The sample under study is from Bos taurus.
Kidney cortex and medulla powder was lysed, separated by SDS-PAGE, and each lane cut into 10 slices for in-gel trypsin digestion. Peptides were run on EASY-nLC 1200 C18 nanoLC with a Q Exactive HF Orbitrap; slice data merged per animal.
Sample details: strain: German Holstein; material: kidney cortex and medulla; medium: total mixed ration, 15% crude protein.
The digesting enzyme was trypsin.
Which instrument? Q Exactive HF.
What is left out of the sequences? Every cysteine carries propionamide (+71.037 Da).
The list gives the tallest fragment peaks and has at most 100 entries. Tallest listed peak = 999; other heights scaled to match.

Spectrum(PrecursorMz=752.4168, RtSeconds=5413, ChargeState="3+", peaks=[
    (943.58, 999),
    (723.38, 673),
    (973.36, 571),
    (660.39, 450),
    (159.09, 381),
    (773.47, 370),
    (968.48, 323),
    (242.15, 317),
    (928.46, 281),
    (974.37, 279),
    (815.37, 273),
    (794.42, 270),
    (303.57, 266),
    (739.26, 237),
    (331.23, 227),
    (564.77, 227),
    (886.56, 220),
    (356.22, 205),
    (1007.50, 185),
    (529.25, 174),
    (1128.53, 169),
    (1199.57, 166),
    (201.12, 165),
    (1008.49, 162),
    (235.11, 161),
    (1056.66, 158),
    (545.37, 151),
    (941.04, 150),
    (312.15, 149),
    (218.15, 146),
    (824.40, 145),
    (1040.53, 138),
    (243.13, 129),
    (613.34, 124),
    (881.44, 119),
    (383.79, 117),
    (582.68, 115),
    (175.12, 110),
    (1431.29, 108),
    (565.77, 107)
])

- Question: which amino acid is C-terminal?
  Lysine (K).

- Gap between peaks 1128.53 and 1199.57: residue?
  The gap amounts to 71.04; the matching residue is alanine (A) at residue mass 71.04.

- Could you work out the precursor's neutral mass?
  2254.229 Da. Working: subtract the proton mass 1.00728 from the m/z, then multiply by 3.

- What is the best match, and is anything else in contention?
  LQELDSELEAALGLLDTILAK (very strong, 99%)

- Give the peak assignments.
  201.12 [y2-NH3], 218.15 [y2], 242.15 [b2], 243.13 [int EL], 331.23 [y3], 545.37 [y5], 660.39 [y6], 773.47 [y7], 815.37 [b7], 886.56 [y8], 928.46 [b8], 943.58 [y9], 1056.66 [y10], 1128.53 [b10], 1199.57 [b11]

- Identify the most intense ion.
  The peak at m/z 943.58 is the ion y9, which here means the last 9 residues (GLLDTILAK), charge 1+.